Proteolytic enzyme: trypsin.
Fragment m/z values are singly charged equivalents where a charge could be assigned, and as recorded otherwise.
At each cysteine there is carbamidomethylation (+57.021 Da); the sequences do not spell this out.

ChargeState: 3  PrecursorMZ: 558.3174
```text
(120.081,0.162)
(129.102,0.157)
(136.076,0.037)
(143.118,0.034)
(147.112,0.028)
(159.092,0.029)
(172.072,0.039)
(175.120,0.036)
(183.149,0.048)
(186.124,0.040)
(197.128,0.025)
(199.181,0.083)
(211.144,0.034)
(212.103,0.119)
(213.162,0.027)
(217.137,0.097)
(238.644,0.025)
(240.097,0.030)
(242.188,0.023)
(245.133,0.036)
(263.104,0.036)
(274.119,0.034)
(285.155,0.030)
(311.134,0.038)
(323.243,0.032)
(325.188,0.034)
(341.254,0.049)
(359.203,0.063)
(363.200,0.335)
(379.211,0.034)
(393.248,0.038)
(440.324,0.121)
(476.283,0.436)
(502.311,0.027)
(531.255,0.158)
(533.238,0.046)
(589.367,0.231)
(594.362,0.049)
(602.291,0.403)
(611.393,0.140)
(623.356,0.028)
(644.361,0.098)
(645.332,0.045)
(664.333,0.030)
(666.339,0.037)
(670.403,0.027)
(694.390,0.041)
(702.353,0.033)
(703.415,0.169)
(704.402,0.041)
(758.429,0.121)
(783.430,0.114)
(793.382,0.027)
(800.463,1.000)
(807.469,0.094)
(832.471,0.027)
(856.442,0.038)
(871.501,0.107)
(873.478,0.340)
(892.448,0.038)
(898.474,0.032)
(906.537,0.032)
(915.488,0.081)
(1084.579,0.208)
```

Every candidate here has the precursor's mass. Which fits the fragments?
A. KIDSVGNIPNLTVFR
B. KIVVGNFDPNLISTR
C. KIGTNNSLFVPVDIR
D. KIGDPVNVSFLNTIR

B, i.e. KIVVGNFDPNLISTR. Matched b and y ions: 2 for A, 14 for B, 2 for C and 2 for D.

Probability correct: 99%
Matched peaks: 120.081 is immonium F; 172.072 is GN internal; 175.120 is y1; 212.103 is PN internal; 213.162 is IV internal; 238.644 is y4^2; 242.188 is b2; 263.104 is FD internal; 323.243 is b3-H2O; 325.188 is PNL internal; 341.254 is b3; 363.200 is y3; 440.324 is b4; 476.283 is y4; 589.367 is y5; 594.362 is b6-NH3; 611.393 is b6; 703.415 is y6; 783.430 is y7-NH3; 800.463 is y7; 856.442 is b8-NH3; 873.478 is b8; 898.474 is y8-NH3; 915.488 is y8; 1084.579 is b10